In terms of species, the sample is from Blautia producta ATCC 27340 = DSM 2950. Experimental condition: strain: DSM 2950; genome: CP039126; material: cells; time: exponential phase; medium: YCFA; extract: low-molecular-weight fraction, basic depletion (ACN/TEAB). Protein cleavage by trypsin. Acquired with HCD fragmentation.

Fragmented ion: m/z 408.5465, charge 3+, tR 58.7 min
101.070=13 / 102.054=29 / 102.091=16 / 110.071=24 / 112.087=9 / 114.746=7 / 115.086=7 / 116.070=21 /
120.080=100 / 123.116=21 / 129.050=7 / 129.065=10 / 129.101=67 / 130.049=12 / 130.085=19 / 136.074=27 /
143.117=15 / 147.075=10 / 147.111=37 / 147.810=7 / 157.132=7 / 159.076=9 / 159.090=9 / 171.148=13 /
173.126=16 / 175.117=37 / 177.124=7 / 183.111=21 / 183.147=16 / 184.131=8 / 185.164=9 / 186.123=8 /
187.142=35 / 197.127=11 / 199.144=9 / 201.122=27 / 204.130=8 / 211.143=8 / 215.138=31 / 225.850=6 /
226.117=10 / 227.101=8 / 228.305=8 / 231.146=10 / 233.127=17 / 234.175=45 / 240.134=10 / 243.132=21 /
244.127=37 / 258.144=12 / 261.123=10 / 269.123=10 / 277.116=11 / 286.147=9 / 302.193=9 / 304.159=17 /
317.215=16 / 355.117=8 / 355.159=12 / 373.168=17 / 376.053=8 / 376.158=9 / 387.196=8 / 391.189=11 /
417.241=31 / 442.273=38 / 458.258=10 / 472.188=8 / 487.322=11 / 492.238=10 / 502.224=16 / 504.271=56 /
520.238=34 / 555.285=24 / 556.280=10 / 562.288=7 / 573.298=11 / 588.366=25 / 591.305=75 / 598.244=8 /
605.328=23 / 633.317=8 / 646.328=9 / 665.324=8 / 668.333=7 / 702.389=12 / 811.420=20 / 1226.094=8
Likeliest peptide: KDEFLSSLER (very strong, 99%)
Mods: none | Calculated monoisotopic mass: 1222.6194 Da | Bond coverage: 8 of 9 | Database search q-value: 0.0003 | Protein: DUF1700 domain-containing protein (GXM18_12405, A0ABX6J816) | Position in protein: 3-12 | Protein's organism: Blautia producta | Observed mass: 1222.618 Da | Order taken from the database: K1-D2
Identified fragments:
* 175.117 = y1
* 304.159 = y2
* 417.241 = y3
* 504.271 = y4
* 591.305 = y5
* 244.127 = b2
* 373.168 = b3
* 520.238 = b4
* 633.317 = b5
* 286.147 = y2-H2O
* 573.298 = y5-H2O
* 226.117 = b2-H2O
* 227.101 = b2-NH3
* 355.159 = b3-H2O
* 502.224 = b4-H2O
* 492.238 = a4
* 605.328 = a5
* 102.054 = imm E
* 112.087 = imm R-NH3
* 120.080 = imm F